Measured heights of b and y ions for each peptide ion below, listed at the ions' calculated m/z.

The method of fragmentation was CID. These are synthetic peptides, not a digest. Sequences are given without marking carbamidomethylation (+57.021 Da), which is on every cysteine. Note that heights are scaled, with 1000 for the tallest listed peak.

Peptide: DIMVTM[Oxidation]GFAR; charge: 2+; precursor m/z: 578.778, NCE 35
MZ=175.1190|INT=66 y1;
MZ=229.1183|INT=185 b2;
MZ=246.1561|INT=108 y2;
MZ=299.1443|INT=6 y5 2+;
MZ=349.6682|INT=41 y6 2+;
MZ=360.1588|INT=317 b3;
MZ=393.2245|INT=58 y3;
MZ=399.2024|INT=33 y7 2+;
MZ=450.2459|INT=213 y4;
MZ=459.2272|INT=310 b4;
MZ=464.7226|INT=1000 y8 2+;
MZ=521.2646|INT=231 y9 2+;
MZ=560.2748|INT=268 b5;
MZ=597.2814|INT=166 y5;
MZ=698.3290|INT=905 y6;
MZ=707.3102|INT=102 b6;
MZ=764.3317|INT=58 b7;
MZ=797.3975|INT=493 y7;
MZ=911.4001|INT=146 b8;
MZ=928.4379|INT=415 y8;
MZ=982.4373|INT=115 b9;
MZ=1041.5220|INT=2 y9

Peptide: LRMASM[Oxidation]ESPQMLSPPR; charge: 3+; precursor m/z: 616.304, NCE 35
MZ=175.1190|INT=11 y1;
MZ=185.1159|INT=10 y3 2+;
MZ=201.1201|INT=22 b3 2+;
MZ=270.1924|INT=23 b2;
MZ=272.1717|INT=44 y2;
MZ=280.1547|INT=10 b5 2+;
MZ=285.1739|INT=17 y5 2+;
MZ=350.6942|INT=20 y6 2+;
MZ=353.6724|INT=36 b6 2+;
MZ=369.2245|INT=615 y3;
MZ=401.2329|INT=31 b3;
MZ=418.1937|INT=30 b7 2+;
MZ=456.2565|INT=854 y4;
MZ=461.7097|INT=307 b8 2+;
MZ=463.2498|INT=640 y8 2+;
MZ=472.2701|INT=52 b4;
MZ=506.7658|INT=100 y9 2+;
MZ=510.2361|INT=123 b9 2+;
MZ=559.3021|INT=260 b5;
MZ=569.3406|INT=420 y5;
MZ=571.2872|INT=134 y10 2+;
MZ=574.2654|INT=354 b10 2+;
MZ=639.7856|INT=256 b11 2+;
MZ=688.3209|INT=113 y12 2+;
MZ=696.3276|INT=911 b12 2+;
MZ=700.3810|INT=286 y6;
MZ=706.3375|INT=59 b6;
MZ=739.8436|INT=1000 b13 2+;
MZ=788.3701|INT=32 b14 2+;
MZ=789.3597|INT=50 y14 2+;
MZ=828.4396|INT=86 y7;
MZ=835.3801|INT=102 b7;
MZ=836.8964|INT=88 b15 2+;
MZ=867.4102|INT=28 y15 2+;
MZ=922.4121|INT=430 b8;
MZ=925.4924|INT=214 y8;
MZ=1012.5244|INT=28 y9;
MZ=1019.4648|INT=38 b9;
MZ=1141.5670|INT=6 y10;
MZ=1147.5234|INT=23 b10;
MZ=1278.5640|INT=3 b11;
MZ=1478.6801|INT=6 b13

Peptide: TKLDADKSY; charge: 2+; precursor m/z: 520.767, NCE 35
MZ=182.0812|INT=75 y1;
MZ=230.1499|INT=347 b2;
MZ=265.1526|INT=1 b5 2+;
MZ=269.1132|INT=154 y2;
MZ=292.1397|INT=10 y5 2+;
MZ=322.6661|INT=1 b6 2+;
MZ=343.2340|INT=204 b3;
MZ=349.6532|INT=3 y6 2+;
MZ=386.7136|INT=13 b7 2+;
MZ=397.2082|INT=138 y3;
MZ=406.1953|INT=13 y7 2+;
MZ=430.2296|INT=247 b8 2+;
MZ=458.2609|INT=182 b4;
MZ=470.2427|INT=123 y8 2+;
MZ=512.2351|INT=259 y4;
MZ=529.2980|INT=30 b5;
MZ=583.2722|INT=239 y5;
MZ=644.3250|INT=172 b6;
MZ=698.2991|INT=463 y6;
MZ=772.4199|INT=300 b7;
MZ=811.3832|INT=1000 y7;
MZ=859.4520|INT=45 b8;
MZ=939.4782|INT=4 y8

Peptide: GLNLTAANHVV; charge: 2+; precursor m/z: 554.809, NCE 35
MZ=171.1128|INT=23 b2;
MZ=217.1547|INT=50 y2;
MZ=270.1505|INT=5 y5 2+;
MZ=285.1557|INT=195 b3;
MZ=354.2136|INT=100 y3;
MZ=356.1928|INT=8 y7 2+;
MZ=398.2398|INT=236 b4;
MZ=446.7354|INT=499 b9 2+;
MZ=468.2565|INT=288 y4;
MZ=469.7563|INT=297 y9 2+;
MZ=496.2696|INT=1000 b10 2+;
MZ=499.2875|INT=281 b5;
MZ=526.2984|INT=317 y10 2+;
MZ=539.2936|INT=371 y5;
MZ=570.3246|INT=189 b6;
MZ=610.3307|INT=522 y6;
MZ=641.3617|INT=124 b7;
MZ=711.3784|INT=753 y7;
MZ=755.4046|INT=70 b8;
MZ=824.4625|INT=177 y8;
MZ=892.4636|INT=348 b9;
MZ=938.5054|INT=111 y9;
MZ=991.5320|INT=135 b10;
MZ=1051.5895|INT=1 y10

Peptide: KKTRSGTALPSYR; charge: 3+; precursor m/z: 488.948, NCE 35
MZ=129.1022|INT=1 b2 2+;
MZ=175.1190|INT=22 y1;
MZ=213.1108|INT=2 y3 2+;
MZ=257.1972|INT=14 b2;
MZ=257.6766|INT=14 b4 2+;
MZ=261.6372|INT=203 y4 2+;
MZ=301.1927|INT=1 b5 2+;
MZ=318.1792|INT=25 y5 2+;
MZ=329.7034|INT=12 b6 2+;
MZ=338.1823|INT=18 y2;
MZ=353.6978|INT=3 y6 2+;
MZ=358.2449|INT=8 b3;
MZ=380.2272|INT=22 b7 2+;
MZ=404.2216|INT=3 y7 2+;
MZ=415.7458|INT=56 b8 2+;
MZ=425.2143|INT=76 y3;
MZ=432.7323|INT=8 y8 2+;
MZ=472.2878|INT=634 b9 2+;
MZ=514.3460|INT=4 b4;
MZ=520.8142|INT=10 b10 2+;
MZ=522.2671|INT=832 y4;
MZ=554.2989|INT=27 y10 2+;
MZ=564.3302|INT=9 b11 2+;
MZ=601.3780|INT=5 b5;
MZ=604.8228|INT=343 y11 2+;
MZ=635.3511|INT=57 y5;
MZ=645.8619|INT=24 b12 2+;
MZ=658.3995|INT=6 b6;
MZ=668.8702|INT=1000 y12 2+;
MZ=706.3882|INT=31 y6;
MZ=759.4471|INT=5 b7;
MZ=807.4359|INT=4 y7;
MZ=830.4843|INT=26 b8;
MZ=864.4574|INT=5 y8;
MZ=943.5684|INT=40 b9;
MZ=951.4894|INT=9 y9;
MZ=1107.5906|INT=1 y10

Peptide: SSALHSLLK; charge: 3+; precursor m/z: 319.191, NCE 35
MZ=147.1128|INT=105 y1;
MZ=175.0713|INT=143 b2;
MZ=187.1441|INT=2 y3 2+;
MZ=230.6601|INT=7 y4 2+;
MZ=246.1084|INT=8 b3;
MZ=248.6293|INT=19 b5 2+;
MZ=260.1969|INT=14 y2;
MZ=292.1454|INT=31 b6 2+;
MZ=299.1896|INT=53 y5 2+;
MZ=348.6874|INT=6 b7 2+;
MZ=355.7316|INT=76 y6 2+;
MZ=359.1925|INT=2 b4;
MZ=373.2809|INT=31 y3;
MZ=391.2502|INT=1000 y7 2+;
MZ=405.2294|INT=16 b8 2+;
MZ=434.7662|INT=207 y8 2+;
MZ=460.3130|INT=38 y4;
MZ=496.2514|INT=2 b5;
MZ=583.2834|INT=2 b6;
MZ=597.3719|INT=15 y5;
MZ=696.3675|INT=1 b7;
MZ=710.4559|INT=1 y6;
MZ=781.4930|INT=1 y7

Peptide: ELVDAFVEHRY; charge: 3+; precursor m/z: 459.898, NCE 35
MZ=169.5948|INT=3 y2 2+;
MZ=182.0812|INT=2 y1;
MZ=238.1242|INT=7 y3 2+;
MZ=243.1339|INT=10 b2;
MZ=302.6455|INT=11 y4 2+;
MZ=338.1823|INT=9 y2;
MZ=342.2024|INT=1 b3;
MZ=352.1797|INT=157 y5 2+;
MZ=425.7140|INT=431 y6 2+;
MZ=457.2293|INT=1 b4;
MZ=461.2325|INT=21 y7 2+;
MZ=475.2412|INT=31 y3;
MZ=518.7460|INT=752 y8 2+;
MZ=528.2664|INT=1 b5;
MZ=568.2802|INT=1000 y9 2+;
MZ=598.8066|INT=2 b10 2+;
MZ=604.2838|INT=40 y4;
MZ=624.8222|INT=2 y10 2+;
MZ=675.3348|INT=1 b6;
MZ=703.3522|INT=29 y5;
MZ=774.4033|INT=1 b7;
MZ=850.4206|INT=1 y6;
MZ=903.4458|INT=1 b8;
MZ=921.4577|INT=1 y7

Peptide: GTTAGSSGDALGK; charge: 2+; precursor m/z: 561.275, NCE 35
MZ=159.0764|INT=1 b2;
MZ=204.1343|INT=72 y2;
MZ=260.1241|INT=16 b3;
MZ=317.2183|INT=54 y3;
MZ=324.1716|INT=17 y7 2+;
MZ=331.1612|INT=127 b4;
MZ=388.1827|INT=99 b5;
MZ=388.2554|INT=99 y4;
MZ=396.1983|INT=13 y9 2+;
MZ=475.2147|INT=66 b6;
MZ=482.2407|INT=538 y11 2+;
MZ=503.2824|INT=152 y5;
MZ=532.7646|INT=96 y12 2+;
MZ=619.2682|INT=32 b8;
MZ=647.3359|INT=213 y7;
MZ=734.2952|INT=222 b9;
MZ=734.3679|INT=222 y8;
MZ=791.3893|INT=1000 y9;
MZ=805.3323|INT=23 b10;
MZ=862.4265|INT=229 y10;
MZ=918.4163|INT=60 b11;
MZ=963.4742|INT=106 y11;
MZ=975.4378|INT=76 b12

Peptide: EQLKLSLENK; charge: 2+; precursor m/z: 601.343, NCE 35
MZ=258.1085|INT=166 b2;
MZ=261.1557|INT=473 y2;
MZ=352.2029|INT=9 y6 2+;
MZ=371.1925|INT=114 b3;
MZ=390.1983|INT=168 y3;
MZ=416.2504|INT=89 y7 2+;
MZ=471.2687|INT=33 b8 2+;
MZ=472.7924|INT=239 y8 2+;
MZ=499.2875|INT=54 b4;
MZ=503.2824|INT=203 y4;
MZ=528.2902|INT=439 b9 2+;
MZ=536.8217|INT=367 y9 2+;
MZ=590.3144|INT=605 y5;
MZ=612.3715|INT=92 b5;
MZ=699.4036|INT=101 b6;
MZ=703.3985|INT=1000 y6;
MZ=812.4876|INT=87 b7;
MZ=831.4935|INT=579 y7;
MZ=941.5302|INT=424 b8;
MZ=944.5775|INT=492 y8;
MZ=1055.5731|INT=217 b9;
MZ=1072.6361|INT=61 y9